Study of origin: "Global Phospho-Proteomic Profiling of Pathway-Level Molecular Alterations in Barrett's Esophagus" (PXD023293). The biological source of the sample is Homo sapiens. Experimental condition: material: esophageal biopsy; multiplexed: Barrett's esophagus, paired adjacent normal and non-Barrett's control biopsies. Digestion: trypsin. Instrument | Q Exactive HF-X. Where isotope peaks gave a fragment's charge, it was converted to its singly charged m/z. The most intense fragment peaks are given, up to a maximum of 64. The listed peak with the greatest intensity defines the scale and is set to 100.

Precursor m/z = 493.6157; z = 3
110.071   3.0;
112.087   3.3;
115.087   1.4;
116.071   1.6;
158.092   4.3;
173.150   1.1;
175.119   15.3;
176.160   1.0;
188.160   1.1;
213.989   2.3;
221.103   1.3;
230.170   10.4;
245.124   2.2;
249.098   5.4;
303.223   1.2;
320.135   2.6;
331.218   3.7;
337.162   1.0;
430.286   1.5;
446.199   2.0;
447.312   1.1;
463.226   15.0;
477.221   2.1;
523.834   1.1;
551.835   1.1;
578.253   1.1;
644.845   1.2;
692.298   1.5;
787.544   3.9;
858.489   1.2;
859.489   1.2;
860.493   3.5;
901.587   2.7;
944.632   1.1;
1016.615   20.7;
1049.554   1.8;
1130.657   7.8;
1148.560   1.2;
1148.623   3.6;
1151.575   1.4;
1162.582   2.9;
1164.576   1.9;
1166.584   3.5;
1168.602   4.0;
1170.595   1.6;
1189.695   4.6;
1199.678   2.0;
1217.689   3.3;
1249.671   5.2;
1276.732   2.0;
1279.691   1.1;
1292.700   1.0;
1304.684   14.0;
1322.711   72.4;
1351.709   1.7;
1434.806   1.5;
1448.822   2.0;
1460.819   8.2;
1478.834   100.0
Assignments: immonium R-NH3 (112.087), y1-NH3 (158.092), y1 (175.119), whole tag (230.170), y2-NH3 (245.124), a1 (303.223), b1 (331.218), b2 (430.286), y4-NH3 (446.199), y4 (463.226), y5 (578.253), y6 (692.298), b3 (787.544), b4 (901.587), b5 (1016.615), y7 (1049.554), b6 (1130.657), y8 (1148.623), a7 (1189.695), b7-H2O (1199.678), b7 (1217.689), prec (1478.834)
Sequence: [TMT6plex]-TVK[TMT6plex]NDNSSR, 99%
Modifications: a TMT 6/10/11-plex tag on the N-terminus and a TMT 6/10/11-plex tag on K3
Formula: C55[13C]8H109N17[15N]2O21
Share of listed intensity explained: 57%
Backbone bonds with an ion: 8 of 8
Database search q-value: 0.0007
Measured neutral mass: 1477.825 Da
Residues whose order the peaks leave open: none